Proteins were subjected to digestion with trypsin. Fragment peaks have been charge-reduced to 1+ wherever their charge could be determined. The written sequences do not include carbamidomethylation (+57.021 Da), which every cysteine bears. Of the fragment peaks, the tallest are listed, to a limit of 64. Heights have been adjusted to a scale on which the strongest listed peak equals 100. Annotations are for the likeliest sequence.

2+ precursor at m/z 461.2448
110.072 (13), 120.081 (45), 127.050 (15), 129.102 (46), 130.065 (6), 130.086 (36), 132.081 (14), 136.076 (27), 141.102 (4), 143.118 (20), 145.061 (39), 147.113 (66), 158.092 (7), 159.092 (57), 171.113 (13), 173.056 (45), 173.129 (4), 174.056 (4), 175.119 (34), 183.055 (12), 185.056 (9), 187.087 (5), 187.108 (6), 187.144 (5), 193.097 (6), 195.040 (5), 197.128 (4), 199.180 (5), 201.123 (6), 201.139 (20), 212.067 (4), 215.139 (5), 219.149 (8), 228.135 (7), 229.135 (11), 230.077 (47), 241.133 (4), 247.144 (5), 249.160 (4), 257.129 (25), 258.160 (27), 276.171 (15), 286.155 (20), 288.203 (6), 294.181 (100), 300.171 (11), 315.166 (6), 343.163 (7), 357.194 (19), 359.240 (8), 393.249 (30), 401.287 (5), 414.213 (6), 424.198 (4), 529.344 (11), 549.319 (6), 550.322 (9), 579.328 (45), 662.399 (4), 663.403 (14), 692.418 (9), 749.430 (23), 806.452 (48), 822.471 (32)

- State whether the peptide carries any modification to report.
  Modifications to report: none.

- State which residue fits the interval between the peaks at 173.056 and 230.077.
  Gap 57.021: glycine (G), residue mass 57.021.

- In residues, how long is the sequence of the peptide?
  Residue count: 8.

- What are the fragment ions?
  120.08 → F immonium
129.10 → y1-H2O+
130.09 → y1-NH3+
143.12 → internal GL-CO
145.06 → a2+
147.11 → y1+
159.09 → W immonium
171.11 → internal GL
173.06 → b2+
212.07 → b3-H2O+
219.15 → internal VF-CO
228.14 → internal GGL
230.08 → b3+
247.14 → internal VF
258.16 → internal WV-CO
276.17 → y2-H2O+
286.16 → internal WV
294.18 → y2+
300.17 → internal LW
315.17 → a4+
343.16 → b4+
357.19 → internal GLW
393.25 → y3+
414.21 → internal GGLW
579.33 → y4+
692.42 → y5+
749.43 → y6+
806.45 → y7+

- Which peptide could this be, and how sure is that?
  DGGLWVFK
Match confidence: 99%

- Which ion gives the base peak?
  m/z 294.181 is identified as y2+, representing the last 2 residues (FK), charge 1+.

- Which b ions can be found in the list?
  b2, b3 and b4.